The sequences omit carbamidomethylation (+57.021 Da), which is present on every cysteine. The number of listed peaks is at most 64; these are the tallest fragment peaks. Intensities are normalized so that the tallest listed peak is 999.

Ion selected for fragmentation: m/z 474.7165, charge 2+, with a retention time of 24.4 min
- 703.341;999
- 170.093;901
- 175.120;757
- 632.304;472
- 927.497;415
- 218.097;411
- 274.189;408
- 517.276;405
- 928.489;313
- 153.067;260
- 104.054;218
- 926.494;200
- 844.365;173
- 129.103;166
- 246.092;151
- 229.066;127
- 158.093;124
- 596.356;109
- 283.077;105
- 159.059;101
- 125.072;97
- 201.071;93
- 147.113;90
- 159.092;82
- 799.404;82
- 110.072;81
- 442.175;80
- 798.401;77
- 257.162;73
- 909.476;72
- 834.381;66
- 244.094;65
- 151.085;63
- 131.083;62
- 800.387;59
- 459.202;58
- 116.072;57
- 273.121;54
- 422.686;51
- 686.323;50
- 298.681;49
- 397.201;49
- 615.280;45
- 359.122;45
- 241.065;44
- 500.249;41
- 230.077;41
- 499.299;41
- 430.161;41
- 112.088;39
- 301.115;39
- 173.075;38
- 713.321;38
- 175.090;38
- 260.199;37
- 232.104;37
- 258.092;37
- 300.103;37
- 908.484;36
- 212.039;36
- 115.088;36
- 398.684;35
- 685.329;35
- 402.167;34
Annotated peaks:
175.120,y1
274.189,y2
517.276,y4
632.304,y5
703.341,y6
834.381,y7
246.092,b2
158.093,y1-NH3
257.162,y2-NH3
500.249,y4-NH3
615.280,y5-NH3
685.329,y6-H2O
229.066,b2-NH3
300.103,b3-NH3
218.097,a2
230.077,internal-DN
244.094,internal-NE
301.115,internal-ADN
359.122,internal-DNE
430.161,internal-ADNE
104.054,M immonium
112.088,R-NH3 immonium
Top candidate: NMADNEVR
How sure: near certain, 99%
Calculated mass: 947.4131 Da
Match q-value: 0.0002
Protein: I-AAA protease (YME1, A0A1D8PME0)
Stretches of unproven order: N5-E6

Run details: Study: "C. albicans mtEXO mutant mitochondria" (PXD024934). The sample under study is from Candida albicans. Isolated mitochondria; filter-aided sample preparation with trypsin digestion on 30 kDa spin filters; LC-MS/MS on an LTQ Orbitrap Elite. The sample: material: isolated mitochondria; extract: FASP trypsin digest. Digestion: trypsin. Data were collected with HCD fragmentation on LTQ Orbitrap Elite.